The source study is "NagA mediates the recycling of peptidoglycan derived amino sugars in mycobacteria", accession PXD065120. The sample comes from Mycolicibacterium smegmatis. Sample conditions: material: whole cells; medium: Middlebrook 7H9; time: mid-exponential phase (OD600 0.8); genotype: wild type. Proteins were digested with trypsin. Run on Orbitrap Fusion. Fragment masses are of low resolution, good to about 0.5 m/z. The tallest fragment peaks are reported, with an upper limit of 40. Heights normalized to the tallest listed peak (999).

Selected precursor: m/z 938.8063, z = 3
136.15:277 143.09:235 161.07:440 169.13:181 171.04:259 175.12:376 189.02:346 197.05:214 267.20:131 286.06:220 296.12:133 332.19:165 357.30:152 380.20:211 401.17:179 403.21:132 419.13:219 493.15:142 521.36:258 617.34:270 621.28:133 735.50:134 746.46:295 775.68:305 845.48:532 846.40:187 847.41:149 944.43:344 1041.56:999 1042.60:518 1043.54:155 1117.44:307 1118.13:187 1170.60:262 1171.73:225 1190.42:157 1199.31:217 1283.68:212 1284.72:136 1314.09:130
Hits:
  STDDYTDLQLLHELEPVVETLIDR (99%)
Mass error: -0.0 ppm; Matched intensity: 73%; Bonds covered: 13 of 23; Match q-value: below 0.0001; Order not shown by the fragments: S1-T2, T6-L11, H12-E13, T20-L21, I22-D23
Fragment annotation:
136.15 277 immonium Y
143.09 235 unassigned
161.07 440 a2+
169.13 181 unassigned
171.04 259 b2-H2O+
175.12 376 y1+
189.02 346 b2+
197.05 214 unassigned
267.20 131 unassigned
286.06 220 b3-H2O+
296.12 133 unassigned
332.19 165 unassigned
357.30 152 unassigned
380.20 211 unassigned
401.17 179 b4-H2O+
403.21 132 y3+
419.13 219 b4+
493.15 142 unassigned
521.36 258 y9++
617.34 270 y5+
621.28 133 unassigned
735.50 134 unassigned
746.46 295 y6+
775.68 305 y13++
845.48 532 y7+
846.40 187 y7+ M+1
847.41 149 unassigned
944.43 344 y8+
1041.56 999 y9+
1042.60 518 y9+ M+1
1043.54 155 unassigned
1117.44 307 y19++
1118.13 187 unassigned
1170.60 262 y10+
1171.73 225 y10+ M+1
1190.42 157 unassigned
1199.31 217 unassigned
1283.68 212 y11+
1284.72 136 y11+ M+1
1314.09 130 y22++